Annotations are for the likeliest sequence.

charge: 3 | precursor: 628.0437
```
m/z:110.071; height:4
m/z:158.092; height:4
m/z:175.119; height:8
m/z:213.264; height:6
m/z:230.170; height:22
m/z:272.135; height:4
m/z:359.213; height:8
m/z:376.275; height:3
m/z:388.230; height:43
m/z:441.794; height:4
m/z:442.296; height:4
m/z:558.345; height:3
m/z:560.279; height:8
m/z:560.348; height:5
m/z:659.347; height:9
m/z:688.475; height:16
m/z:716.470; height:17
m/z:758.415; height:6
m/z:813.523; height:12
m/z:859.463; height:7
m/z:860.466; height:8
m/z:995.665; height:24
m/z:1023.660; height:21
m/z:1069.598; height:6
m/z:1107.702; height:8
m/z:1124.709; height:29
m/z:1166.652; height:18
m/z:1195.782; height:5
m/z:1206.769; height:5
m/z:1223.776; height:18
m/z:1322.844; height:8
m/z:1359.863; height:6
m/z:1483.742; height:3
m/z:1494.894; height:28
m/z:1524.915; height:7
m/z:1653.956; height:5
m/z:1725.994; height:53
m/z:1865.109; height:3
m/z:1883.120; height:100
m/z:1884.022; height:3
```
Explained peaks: 158.092: y1-NH3, 175.119: y1, 230.170: tag ion, 272.135: y3-NH3, 359.213: b1, 388.230: y4, 560.279: y6, 659.347: y7, 688.475: a2, 716.470: b2, 758.415: y8, 813.523: b3, 859.463: y9, 995.665: a5, 1023.660: b5, 1069.598: y11, 1124.709: b6, 1166.652: y12, 1195.782: a7, 1223.776: b7, 1322.844: b8, 1494.894: b10
Top hit: [TMT6plex]-EK[TMT6plex]PPITVVGDVGGR
Certainty: near certain
Modifications: a TMT 6/10/11-plex tag on the N-terminus and a TMT 6/10/11-plex tag on K2
Backbone bonds with an ion: 9 of 13
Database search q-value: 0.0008
Neutral mass: 1881.109 Da
Order not shown by the fragments: P4-I5, G9-D10, V11-G13

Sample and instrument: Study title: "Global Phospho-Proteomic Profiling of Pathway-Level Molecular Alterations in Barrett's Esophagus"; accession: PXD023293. The sample analysed here came from Homo sapiens. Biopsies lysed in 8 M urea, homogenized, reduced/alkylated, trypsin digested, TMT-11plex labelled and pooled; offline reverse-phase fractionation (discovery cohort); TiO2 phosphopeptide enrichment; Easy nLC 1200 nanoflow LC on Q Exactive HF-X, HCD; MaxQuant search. Sample conditions: material: esophageal biopsy; multiplexed: Barrett's esophagus, paired adjacent normal and non-Barrett's control biopsies. Proteins were digested with trypsin. Source instrument: Q Exactive HF-X. Fragment peaks have been charge-reduced to 1+ wherever their charge could be determined.